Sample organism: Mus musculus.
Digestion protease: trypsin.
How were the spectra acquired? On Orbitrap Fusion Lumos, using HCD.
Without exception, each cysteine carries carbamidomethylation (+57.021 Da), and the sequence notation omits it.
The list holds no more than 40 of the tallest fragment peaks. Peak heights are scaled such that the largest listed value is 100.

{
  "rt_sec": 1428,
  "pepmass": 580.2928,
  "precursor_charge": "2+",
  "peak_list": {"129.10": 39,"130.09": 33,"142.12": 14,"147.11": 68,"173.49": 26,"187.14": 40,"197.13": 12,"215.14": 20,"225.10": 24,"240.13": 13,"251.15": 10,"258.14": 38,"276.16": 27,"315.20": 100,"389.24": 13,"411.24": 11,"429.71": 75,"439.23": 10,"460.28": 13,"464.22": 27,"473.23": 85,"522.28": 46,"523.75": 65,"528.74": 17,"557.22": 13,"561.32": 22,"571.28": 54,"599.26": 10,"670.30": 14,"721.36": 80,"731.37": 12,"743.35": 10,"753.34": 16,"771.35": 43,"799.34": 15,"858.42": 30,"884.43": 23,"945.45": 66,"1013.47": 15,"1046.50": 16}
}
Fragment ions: 473.23 y8^2+, 721.36 y6, 429.71 y7^2+, 147.11 y1, 945.45 y8, 523.75 y9^2+, 571.28 prec-H2O^2+, 771.35 b7, 187.14 a2, 129.10 y1-H2O, 258.14 y2-H2O, 130.09 y1-NH3, 858.42 y7, 276.16 y2, 464.22 y8-H2O^2+, 225.10 internal SH, 884.43 b8, 561.32 y5, 215.14 b2, 753.34 b7-H2O, 1046.50 y9, 1013.47 b9, 460.28 y4, 389.24 y3, 197.13 b2-H2O, 411.24 a4, 599.26 b5, 439.23 b4, 743.35 a7
Putative peptide: LTSHCTALEK (firm, 99%)
Formula: C48H82N14O17S; Calculated mass: 1158.5703 Da; Organism: Mus musculus